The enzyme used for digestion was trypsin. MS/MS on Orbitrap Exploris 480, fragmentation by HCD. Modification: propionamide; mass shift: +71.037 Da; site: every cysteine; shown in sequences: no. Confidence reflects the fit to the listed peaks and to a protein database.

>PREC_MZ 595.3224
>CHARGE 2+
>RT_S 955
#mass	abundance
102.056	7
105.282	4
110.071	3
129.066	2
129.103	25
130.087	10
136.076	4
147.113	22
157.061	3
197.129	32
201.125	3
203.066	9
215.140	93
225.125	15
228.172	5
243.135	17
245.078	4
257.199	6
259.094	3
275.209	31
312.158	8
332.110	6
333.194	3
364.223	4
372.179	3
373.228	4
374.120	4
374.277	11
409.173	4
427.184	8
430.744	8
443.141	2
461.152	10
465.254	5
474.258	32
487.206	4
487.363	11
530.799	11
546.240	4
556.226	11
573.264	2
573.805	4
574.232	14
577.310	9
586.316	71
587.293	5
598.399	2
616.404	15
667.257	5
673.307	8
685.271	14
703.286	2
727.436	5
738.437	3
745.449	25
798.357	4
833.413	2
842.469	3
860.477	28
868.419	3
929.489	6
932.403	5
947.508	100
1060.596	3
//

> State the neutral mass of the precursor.
1188.630 Da. Working: subtract the proton mass 1.00728 from the m/z, then multiply by 2.

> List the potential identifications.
{"ELSDEELVKK": 0.99}

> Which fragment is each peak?
102.056 (a1+); 129.103 (y1-H2O+); 130.087 (y1-NH3+); 147.113 (y1+); 201.125 (internal LS); 203.066 (internal SD); 215.140 (a2+); 225.125 (b2-H2O+); 228.172 (internal VK); 243.135 (b2+); 245.078 (internal DE); 257.199 (y2-H2O+); 259.094 (internal EE); 275.209 (y2+); 312.158 (b3-H2O+); 332.110 (internal SDE); 364.223 (y6-H2O++); 372.179 (internal EEL); 373.228 (y6++); 374.120 (internal DEE); 374.277 (y3+); 427.184 (b4-H2O+); 430.744 (y7++); 461.152 (internal SDEE); 465.254 (y8-H2O++); 474.258 (y8++); 487.206 (internal DEEL); 487.363 (y4+); 530.799 (y9++); 556.226 (b5-H2O+); 586.316 (parent-H2O++); 598.399 (y5-H2O+); 616.404 (y5+); 685.271 (b6-H2O+); 703.286 (b6+); 727.436 (y6-H2O+); 745.449 (y6+); 798.357 (b7-H2O+); 842.469 (y7-H2O+); 860.477 (y7+); 929.489 (y8-H2O+); 947.508 (y8+); 1060.596 (y9+)

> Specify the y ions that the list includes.
y1, y2, y3, y4, y5, y6, y7, y8 and y9.

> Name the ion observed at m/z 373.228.
The identity of the m/z 373.228 peak is y6++: the last 6 residues (EELVKK), charge 2+.

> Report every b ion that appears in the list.
b2 and b6.

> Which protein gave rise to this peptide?
Large ribosomal subunit protein uL29 (rpmC, A0A1M6G8I7, Desulfofundulus thermosubterraneus), residues 8 to 17.